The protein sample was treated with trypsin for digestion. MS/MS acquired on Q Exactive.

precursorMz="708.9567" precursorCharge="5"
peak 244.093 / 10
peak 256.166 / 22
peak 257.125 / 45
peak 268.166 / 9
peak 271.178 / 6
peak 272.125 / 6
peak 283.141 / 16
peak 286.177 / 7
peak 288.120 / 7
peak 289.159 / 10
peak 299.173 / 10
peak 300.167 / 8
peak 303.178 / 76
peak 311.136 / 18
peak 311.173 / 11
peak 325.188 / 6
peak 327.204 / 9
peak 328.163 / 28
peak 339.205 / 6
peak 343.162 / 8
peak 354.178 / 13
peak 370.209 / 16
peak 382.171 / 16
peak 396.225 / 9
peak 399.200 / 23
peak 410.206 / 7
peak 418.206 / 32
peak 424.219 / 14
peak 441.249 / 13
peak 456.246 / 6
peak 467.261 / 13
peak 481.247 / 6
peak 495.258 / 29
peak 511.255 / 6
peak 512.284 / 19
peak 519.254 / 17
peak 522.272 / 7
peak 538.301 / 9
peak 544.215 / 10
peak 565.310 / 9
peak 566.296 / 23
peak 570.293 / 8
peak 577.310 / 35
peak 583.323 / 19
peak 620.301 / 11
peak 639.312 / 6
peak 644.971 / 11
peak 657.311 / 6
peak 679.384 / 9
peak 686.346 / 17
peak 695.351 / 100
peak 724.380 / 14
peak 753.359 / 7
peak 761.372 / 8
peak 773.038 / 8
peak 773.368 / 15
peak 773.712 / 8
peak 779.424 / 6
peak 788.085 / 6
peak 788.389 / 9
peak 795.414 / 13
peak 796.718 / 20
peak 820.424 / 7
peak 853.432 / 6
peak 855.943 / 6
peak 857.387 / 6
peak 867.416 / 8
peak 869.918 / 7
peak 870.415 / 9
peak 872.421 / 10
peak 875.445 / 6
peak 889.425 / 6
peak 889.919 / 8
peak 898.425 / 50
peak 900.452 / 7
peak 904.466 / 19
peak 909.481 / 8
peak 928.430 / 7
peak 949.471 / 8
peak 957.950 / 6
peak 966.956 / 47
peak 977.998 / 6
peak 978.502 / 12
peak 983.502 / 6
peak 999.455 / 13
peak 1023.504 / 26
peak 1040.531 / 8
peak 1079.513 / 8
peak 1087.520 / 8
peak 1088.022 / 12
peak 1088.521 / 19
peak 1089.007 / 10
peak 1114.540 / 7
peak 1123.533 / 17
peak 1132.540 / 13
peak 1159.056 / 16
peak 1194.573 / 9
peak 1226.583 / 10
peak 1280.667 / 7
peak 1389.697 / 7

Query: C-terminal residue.
R, arginine.

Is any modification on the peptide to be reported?
None to report.

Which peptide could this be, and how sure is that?
* AANAALALTEGGLAAAEIHGYADTRPVMANTTDAGR [99%]

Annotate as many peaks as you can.
int. EGG (244.093); int. AAL (256.166); b3 (257.125); int. ALT-H2O (268.166); int. AAE (272.125); int. ALT (286.177); int. TEG (288.120); int. GGLA (299.173); a4 (300.167); y3 (303.178); b4-NH3 (311.136); int. AALA (327.204); b4 (328.163); int. AAAE (343.162); int. NAAL (370.209); b5-NH3 (382.171); b5 (399.200); y4 (418.206); b6-NH3 (495.258); b6 (512.284); y5 (519.254); b7-H2O (565.310); b7-NH3 (566.296); b7 (583.323); y6 (620.301); y18+++ (644.971); b8-NH3 (679.384); y13-H2O++ (686.346); y13++ (695.351); y22+++ (773.038); y22+++ isotope (773.368); y15++ (788.389); y23+++ (796.718); y16++ (869.918); y16++ isotope (870.415); y26+++ (872.421); y17-H2O++ (889.425); y17-NH3++ (889.919); y17++ (898.425); b10-NH3 (909.481); y18-H2O++ (957.950); y18++ (966.956); y19++ (1023.504); b12 (1040.531); y20-NH3++ (1079.513); y20++ (1088.022); y20++ isotope (1088.521); y11-H2O (1114.540); y21++ (1123.533); y11 (1132.540); y22++ (1159.056); y23++ (1194.573); y13 (1389.697)

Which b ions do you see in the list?
b3, b4, b5, b6, b7 and b12.